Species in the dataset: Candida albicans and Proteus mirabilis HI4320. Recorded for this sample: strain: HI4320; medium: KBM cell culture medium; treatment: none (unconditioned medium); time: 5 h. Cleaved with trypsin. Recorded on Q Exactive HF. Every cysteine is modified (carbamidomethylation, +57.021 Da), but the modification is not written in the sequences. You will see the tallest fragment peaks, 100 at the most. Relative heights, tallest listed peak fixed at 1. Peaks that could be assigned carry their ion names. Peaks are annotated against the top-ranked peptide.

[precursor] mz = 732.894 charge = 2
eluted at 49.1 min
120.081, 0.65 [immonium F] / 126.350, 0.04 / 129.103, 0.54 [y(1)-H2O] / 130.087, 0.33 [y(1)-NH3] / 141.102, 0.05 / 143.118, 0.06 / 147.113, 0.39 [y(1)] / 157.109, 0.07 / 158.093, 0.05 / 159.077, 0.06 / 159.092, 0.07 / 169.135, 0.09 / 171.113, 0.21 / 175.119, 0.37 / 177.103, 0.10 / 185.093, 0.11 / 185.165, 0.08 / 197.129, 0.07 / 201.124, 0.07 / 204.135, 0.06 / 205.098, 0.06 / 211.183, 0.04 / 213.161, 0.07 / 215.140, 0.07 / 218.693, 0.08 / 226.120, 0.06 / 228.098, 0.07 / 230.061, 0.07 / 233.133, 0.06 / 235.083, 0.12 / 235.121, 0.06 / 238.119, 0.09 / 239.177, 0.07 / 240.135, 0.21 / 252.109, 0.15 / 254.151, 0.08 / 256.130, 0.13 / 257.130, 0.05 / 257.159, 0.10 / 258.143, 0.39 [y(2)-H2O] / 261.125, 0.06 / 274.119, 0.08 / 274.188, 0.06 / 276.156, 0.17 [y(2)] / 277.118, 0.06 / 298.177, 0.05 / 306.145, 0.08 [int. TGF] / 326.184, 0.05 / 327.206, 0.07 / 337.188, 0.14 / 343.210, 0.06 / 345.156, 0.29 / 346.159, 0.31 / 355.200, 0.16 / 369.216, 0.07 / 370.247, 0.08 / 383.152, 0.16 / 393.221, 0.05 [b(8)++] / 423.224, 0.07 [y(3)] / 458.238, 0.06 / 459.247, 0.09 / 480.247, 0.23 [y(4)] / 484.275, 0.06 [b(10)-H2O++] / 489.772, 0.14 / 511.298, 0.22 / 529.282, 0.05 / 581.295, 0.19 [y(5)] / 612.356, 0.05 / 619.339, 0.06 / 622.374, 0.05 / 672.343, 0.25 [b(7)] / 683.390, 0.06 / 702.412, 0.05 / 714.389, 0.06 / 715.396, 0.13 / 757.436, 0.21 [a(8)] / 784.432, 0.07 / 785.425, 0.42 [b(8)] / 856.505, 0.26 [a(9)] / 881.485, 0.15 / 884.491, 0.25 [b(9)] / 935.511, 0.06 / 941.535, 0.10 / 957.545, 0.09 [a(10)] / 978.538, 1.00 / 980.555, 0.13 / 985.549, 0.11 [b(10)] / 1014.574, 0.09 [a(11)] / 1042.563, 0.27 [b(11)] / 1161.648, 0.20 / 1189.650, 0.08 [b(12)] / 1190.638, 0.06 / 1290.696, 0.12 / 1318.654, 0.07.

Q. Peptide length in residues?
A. Length: 14 residues.

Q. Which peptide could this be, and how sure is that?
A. RGVNTSGLVTGFEK
Probability: 99%